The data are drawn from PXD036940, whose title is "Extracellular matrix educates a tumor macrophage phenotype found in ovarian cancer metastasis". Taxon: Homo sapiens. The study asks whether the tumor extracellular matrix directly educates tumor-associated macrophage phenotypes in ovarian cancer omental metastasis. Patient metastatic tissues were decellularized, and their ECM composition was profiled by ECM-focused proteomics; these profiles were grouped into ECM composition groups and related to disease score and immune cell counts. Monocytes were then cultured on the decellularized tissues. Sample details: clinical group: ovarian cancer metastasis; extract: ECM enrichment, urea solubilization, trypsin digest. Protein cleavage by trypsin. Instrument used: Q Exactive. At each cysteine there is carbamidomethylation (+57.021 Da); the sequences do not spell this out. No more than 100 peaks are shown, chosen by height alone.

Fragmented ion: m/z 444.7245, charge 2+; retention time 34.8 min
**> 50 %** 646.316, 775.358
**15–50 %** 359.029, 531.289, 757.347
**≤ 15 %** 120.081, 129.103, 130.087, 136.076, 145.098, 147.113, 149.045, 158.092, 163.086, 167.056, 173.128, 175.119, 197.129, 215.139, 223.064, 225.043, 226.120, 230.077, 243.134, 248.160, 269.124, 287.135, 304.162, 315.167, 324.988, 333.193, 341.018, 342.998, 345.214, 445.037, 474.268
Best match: LEDGGLER, 0.99
PTMs: none; Chemical formula: C36H61N11O15; Precursor mass error: -0.5 ppm; Explained intensity: 80%; Bond coverage: 6 of 7; Protein: Epoxide hydrolase 1 (EPHX1, P07099); Taxon: Homo sapiens; Observed mass: 887.434 Da; Stretches of unproven order: G5-L6
Peaks accounted for:
- 158.092: y1-NH3
- 175.119: y1
- 215.139: a2
- 230.077: int. DGG
- 243.134: b2
- 287.135: y2-NH3
- 304.162: y2
- 474.268: y4
- 531.289: y5
- 646.316: y6
- 757.347: y7-H2O
- 775.358: y7